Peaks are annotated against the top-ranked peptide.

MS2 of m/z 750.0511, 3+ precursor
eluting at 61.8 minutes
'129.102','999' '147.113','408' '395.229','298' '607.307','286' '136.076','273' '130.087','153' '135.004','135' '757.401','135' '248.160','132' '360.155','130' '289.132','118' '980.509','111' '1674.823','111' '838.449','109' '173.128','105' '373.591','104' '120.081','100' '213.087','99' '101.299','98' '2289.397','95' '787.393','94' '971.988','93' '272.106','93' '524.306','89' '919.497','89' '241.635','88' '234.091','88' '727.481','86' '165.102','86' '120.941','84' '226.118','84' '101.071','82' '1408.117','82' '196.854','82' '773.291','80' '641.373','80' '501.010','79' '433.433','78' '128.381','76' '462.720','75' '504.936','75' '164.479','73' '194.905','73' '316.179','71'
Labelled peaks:
* 129.102 = y1-H2O
* 147.113 = y1
* 395.229 = y3
* 607.307 = y5
* 130.087 = y1-NH3
* 757.401 = b13²⁺
* 248.160 = y2
* 360.155 = internal PDF
* 289.132 = b2
* 980.509 = y17²⁺
* 120.081 = Imm-F
* 787.393 = y13²⁺
* 971.988 = y17-NH3²⁺
* 272.106 = b2-NH3
* 101.071 = Imm-Q
Possible identities:
1. KC[+57.0215]TVSVETRLNQPQPDFTK: strong, 90%
Mods: carbamidomethylation on C2
Molecular formula: C96H158N28O32S
Mass error: -0.1 ppm
From protein: Unconventional myosin-Id (Myo1d, Q5SYD0)

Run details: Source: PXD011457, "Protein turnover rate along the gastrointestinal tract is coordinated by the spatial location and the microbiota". Sample origin: Mus musculus. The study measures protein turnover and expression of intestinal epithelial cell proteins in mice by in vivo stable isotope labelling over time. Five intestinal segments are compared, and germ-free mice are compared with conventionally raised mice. Experimental condition: fraction: SAX fraction pH 11. Digestion was done with trypsin. The spectra were recorded with HCD fragmentation.